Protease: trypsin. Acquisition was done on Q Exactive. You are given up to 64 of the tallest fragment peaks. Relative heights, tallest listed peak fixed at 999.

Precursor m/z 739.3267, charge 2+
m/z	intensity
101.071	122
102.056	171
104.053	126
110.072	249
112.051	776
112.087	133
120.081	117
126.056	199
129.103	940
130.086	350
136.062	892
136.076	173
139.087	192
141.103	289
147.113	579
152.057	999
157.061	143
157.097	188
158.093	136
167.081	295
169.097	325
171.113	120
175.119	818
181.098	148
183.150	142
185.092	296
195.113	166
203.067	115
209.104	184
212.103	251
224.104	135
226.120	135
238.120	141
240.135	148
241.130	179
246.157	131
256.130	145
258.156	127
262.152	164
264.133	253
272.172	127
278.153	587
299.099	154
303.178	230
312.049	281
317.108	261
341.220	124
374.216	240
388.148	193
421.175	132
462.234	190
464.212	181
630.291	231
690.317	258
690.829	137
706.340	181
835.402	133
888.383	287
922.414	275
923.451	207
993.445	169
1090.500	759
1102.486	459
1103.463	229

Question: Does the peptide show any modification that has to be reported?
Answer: No modification to report.

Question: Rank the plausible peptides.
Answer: DSNAPASELESSDR
Est. probability: 99%

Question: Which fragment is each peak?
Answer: 175.119 [y1]; 1090.500 [y10]; 922.414 [y8]; 317.108 [b3]; 388.148 [b4]; 706.340 [y6]; 464.212 [y4]; 102.056 [immonium E]; 993.445 [y9]; 299.099 [b3-18]; 158.093 [y1-17]; 112.087 [immonium R-17]; 203.067 [b2]

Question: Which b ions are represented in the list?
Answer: b2, b3 and b4.

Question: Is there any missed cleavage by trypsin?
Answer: Zero missed sites.

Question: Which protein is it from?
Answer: 26S proteasome regulatory subunit 4 homolog (rpt-2, F5HCG6), residues 97 to 110.